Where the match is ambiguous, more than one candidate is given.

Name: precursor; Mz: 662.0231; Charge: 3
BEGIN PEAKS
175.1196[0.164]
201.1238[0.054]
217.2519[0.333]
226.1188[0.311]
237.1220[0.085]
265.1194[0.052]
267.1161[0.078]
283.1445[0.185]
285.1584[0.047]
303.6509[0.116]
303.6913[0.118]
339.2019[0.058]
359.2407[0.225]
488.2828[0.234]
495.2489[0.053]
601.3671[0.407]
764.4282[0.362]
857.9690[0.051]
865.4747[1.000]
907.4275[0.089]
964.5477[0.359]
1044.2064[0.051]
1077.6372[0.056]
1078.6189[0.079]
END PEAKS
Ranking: {"FYNGLSPQLVTYIEALR": "99%"}
Mods: none; Molecular formula: C93H142N22O26; Protein's organism: Streptococcus mutans
Interpreted peaks: 865.4747 -> y7; 601.3671 -> y5; 764.4282 -> y6; 964.5477 -> y8; 226.1188 -> internal PQ; 488.2828 -> y4; 359.2407 -> y3; 283.1445 -> a2; 175.1196 -> y1; 907.4275 -> b8; 237.1220 -> internal TY-CO; 339.2019 -> internal PQL; 1077.6372 -> y9; 201.1238 -> internal LS; 265.1194 -> internal TY; 285.1584 -> internal NGL

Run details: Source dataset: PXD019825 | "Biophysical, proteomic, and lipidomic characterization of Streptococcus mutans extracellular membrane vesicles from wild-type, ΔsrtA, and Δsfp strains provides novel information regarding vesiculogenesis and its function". Source organism: Streptococcus mutans serotype C. Sample details: material: cytoplasmic membrane; medium: Terleckyj defined medium; genotype: wild type. enzyme=trypsin. Tandem mass spectra were obtained on Q Exactive HF.